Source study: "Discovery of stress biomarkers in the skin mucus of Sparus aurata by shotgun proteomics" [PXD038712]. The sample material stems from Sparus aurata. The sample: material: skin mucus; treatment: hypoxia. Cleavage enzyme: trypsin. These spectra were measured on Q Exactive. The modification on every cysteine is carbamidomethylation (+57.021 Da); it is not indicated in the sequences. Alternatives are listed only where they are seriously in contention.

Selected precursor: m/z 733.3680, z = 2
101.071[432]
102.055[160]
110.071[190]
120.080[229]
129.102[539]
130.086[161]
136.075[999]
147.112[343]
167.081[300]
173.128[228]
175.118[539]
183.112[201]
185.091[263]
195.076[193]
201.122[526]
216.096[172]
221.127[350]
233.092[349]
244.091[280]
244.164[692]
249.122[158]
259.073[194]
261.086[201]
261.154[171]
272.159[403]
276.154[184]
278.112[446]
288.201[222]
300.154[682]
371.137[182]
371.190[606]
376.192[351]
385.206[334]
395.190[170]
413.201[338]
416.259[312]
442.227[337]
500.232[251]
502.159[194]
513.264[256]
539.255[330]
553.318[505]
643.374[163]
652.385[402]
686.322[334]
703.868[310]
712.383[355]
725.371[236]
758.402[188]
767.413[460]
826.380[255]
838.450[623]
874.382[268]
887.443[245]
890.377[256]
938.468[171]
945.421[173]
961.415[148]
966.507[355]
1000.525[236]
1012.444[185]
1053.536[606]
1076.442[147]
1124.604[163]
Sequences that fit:
* (-17.03)-QTSLSQADVHQIR (prob. 90%)
Chemical formula: C61H100N20O22
Mass error: -7.3 ppm
Share of listed intensity explained: 31%
Bonds covered: 9 of 12
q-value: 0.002
Protein match: Envoplakin-like (LOC115575925, A0A671TZM8)
Location: 1099-1111
Order taken from the database: Q1-L4
What each peak is: imm Q at 101.071, imm H at 110.071, y1 at 175.118, a2 at 185.091, b2-H2O at 195.076, y2 at 288.201, a4 at 385.206, b4-H2O at 395.190, b4 at 413.201, y3 at 416.259, b5 at 500.232, y4 at 553.318, y5 at 652.385, y6 at 767.413, y7 at 838.450, y8 at 966.507, y9 at 1053.536